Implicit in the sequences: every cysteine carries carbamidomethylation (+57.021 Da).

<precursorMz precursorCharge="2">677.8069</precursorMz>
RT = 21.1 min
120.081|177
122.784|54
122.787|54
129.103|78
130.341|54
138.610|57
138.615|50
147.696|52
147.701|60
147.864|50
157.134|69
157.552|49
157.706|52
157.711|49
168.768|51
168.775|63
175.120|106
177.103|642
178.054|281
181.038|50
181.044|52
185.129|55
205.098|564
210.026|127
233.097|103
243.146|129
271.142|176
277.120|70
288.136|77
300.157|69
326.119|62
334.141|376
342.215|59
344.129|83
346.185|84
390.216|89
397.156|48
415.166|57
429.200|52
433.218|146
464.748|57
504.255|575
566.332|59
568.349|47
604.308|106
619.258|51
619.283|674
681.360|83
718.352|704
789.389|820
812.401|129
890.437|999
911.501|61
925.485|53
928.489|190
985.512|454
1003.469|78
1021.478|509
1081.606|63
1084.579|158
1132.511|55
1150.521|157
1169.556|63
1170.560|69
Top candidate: GFEMTAVDASGNR
Assignment confidence: almost certain
Calculated mass: 1353.5983 Da
Share of listed intensity explained: 64%
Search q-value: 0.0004
Protein: Reelin domain-containing protein (KsCSTR_00440, Q1PV87)
Residues: 93-105
Precursor neutral mass: 1353.599 Da
Order not fixed by the main ion series: G1-F2, G11-N12
What each peak is: 175.120 y1, 346.185 y3, 433.218 y4, 504.255 y5, 619.283 y6, 718.352 y7, 789.389 y8, 890.437 y9, 1021.478 y10, 1150.521 y11, 205.098 b2, 334.141 b3, 1003.469 y10-H2O, 1132.511 y11-H2O, 619.258 b6-H2O, 177.103 a2, 233.097 MT internal, 277.120 FE internal, 120.081 immonium F
Another precursor seems to contribute: GGGVVGPNLGTVGDR, 2+, precursor 677.86. Ions: 271.142 b4, 604.308 y6, 928.489 y9, 985.512 y10, 1084.579 y11

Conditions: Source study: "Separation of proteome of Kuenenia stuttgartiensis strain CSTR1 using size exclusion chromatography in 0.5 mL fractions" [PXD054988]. Sampled organism(s): Candidatus Kuenenia stuttgartensis. Recorded for this sample: run type: fraction series; strain: CSTR1; material: cell extract; extract: size exclusion fraction F4 (0.5 mL); fraction: F4. Peptides were produced with trypsin as the protease. Measured on Orbitrap Fusion (HCD).